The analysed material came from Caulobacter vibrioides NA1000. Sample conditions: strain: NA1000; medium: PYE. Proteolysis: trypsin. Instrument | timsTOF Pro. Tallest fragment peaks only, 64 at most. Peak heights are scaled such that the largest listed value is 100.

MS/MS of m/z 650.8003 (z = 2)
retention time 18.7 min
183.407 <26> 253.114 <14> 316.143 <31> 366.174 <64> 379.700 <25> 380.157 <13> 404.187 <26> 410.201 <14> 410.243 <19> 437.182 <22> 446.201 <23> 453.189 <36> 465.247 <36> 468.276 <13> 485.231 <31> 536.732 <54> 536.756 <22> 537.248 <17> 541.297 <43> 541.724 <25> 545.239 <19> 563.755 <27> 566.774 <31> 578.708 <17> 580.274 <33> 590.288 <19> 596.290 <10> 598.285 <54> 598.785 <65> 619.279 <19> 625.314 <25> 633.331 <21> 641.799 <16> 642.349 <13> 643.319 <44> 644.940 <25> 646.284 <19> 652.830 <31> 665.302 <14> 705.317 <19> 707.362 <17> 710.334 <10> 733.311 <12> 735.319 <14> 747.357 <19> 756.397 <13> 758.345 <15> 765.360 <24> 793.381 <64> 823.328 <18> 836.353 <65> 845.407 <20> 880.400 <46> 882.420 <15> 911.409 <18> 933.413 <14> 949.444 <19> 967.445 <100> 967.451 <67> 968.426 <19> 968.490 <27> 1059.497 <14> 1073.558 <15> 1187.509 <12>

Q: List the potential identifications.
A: LDHVMGGSDDVR
Match probability: 99%

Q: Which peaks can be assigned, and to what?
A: y8 836.353, b3 366.174, b4 465.247, y6-NH3++ 316.143, b11++ 563.755, y7 705.317, p-H2O++ 641.799, y11 1187.509, b5 596.290, b7 710.334

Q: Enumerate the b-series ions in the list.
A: b3, b4, b5, b7 and b11.

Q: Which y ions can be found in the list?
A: y7, y8 and y11.